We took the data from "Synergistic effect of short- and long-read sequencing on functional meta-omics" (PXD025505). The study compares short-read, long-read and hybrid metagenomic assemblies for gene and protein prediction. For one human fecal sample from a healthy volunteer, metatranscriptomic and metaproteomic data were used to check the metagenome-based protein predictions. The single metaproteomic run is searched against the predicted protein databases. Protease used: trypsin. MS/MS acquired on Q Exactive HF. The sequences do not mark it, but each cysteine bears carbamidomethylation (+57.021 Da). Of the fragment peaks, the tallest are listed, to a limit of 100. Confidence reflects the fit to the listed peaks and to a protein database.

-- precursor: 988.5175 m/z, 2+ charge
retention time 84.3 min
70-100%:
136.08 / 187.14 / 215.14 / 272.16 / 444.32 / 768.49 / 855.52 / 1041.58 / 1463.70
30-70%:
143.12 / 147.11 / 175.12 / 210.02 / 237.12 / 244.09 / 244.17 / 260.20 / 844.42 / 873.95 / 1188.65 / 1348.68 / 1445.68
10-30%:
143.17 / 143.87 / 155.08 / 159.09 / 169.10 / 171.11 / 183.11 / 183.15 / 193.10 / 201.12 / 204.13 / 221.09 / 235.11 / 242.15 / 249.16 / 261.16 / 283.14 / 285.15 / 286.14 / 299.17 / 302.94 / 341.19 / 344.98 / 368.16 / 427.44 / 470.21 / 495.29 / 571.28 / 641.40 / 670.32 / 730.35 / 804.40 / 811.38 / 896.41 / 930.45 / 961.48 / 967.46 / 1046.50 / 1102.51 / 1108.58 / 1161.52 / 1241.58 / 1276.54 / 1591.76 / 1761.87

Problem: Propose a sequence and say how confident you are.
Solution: TIGIQDCFGESGPAVALLK (probable, 90%)

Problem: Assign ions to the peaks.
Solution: 143.12 int. IG-CO | 147.11 y1 | 155.08 int. GP | 169.10 int. PA | 171.11 int. IG | 187.14 a2 | 215.14 b2 | 244.09 int. QD | 244.17 a3 | 260.20 y2 | 272.16 b3 | 299.17 int. GIQ | 444.32 y4 | 495.29 b5-H2O | 768.49 y8 | 844.42 y16-NH3²⁺ | 855.52 y9 | 1041.58 y11 | 1188.65 y12 | 1348.68 y13 | 1445.68 y14-H2O | 1463.70 y14 | 1591.76 y15 | 1761.87 y17

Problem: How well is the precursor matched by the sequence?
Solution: Error +6.1 ppm vs. calculated m/z 988.5115.